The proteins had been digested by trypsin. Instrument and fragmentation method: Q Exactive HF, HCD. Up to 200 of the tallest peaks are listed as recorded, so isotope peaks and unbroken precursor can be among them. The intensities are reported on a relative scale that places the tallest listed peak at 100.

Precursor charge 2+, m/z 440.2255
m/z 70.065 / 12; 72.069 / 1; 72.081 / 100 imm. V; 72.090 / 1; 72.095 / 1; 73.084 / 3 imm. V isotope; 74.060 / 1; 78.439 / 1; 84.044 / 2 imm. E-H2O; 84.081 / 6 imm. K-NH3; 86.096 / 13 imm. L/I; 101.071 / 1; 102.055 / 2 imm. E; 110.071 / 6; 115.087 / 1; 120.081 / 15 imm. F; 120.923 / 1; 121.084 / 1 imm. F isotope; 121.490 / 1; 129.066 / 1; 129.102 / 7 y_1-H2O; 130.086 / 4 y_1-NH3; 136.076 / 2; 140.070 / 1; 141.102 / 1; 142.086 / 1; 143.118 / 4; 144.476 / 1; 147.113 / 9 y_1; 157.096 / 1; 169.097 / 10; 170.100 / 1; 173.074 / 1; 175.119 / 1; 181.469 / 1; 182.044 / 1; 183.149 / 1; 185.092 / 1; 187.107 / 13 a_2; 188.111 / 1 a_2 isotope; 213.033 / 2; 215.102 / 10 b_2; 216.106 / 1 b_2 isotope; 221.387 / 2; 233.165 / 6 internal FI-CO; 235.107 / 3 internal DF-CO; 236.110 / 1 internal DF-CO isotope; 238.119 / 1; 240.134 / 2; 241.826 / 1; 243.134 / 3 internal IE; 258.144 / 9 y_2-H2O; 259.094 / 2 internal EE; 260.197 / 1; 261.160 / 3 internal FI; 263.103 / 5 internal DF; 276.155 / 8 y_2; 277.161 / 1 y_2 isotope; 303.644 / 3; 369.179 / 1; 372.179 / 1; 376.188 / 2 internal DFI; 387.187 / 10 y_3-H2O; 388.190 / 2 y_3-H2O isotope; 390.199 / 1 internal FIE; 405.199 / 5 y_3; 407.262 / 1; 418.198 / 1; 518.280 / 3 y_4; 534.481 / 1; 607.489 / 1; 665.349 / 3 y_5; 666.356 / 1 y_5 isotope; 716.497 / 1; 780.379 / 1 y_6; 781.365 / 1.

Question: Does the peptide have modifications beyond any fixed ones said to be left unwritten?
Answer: No, there is none to report.

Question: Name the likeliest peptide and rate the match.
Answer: VDFIEEK
Estimated probability: 0.99

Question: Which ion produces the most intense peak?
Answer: That peak, m/z 72.081, is imm. V: the immonium ion of valine.

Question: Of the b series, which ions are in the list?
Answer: b2.